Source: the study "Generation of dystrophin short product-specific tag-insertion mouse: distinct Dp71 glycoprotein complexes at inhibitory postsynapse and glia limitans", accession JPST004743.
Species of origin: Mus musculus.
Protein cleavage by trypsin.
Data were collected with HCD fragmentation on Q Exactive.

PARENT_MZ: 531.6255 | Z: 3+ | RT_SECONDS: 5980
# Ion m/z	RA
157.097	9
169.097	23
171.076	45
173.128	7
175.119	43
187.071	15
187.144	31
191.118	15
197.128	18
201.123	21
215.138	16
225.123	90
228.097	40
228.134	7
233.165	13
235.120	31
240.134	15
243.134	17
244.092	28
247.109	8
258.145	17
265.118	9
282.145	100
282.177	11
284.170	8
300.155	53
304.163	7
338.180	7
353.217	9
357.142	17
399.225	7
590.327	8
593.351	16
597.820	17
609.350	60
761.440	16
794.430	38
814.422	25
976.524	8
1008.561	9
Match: (+27.99)-LTGVFAPRPSTGPHK
Estimated confidence: uncertain
Other contenders: none close
Interpreted peaks:
b3-18: 282.145
b2-18: 225.123
b3: 300.155
b2: 243.134
int(TGV): 258.145
y11^2: 597.820
a2: 215.138
int(TGV-18): 240.134
y3^2: 191.118
y2: 284.170
y9: 976.524
b4: 399.225
int(GVF): 304.163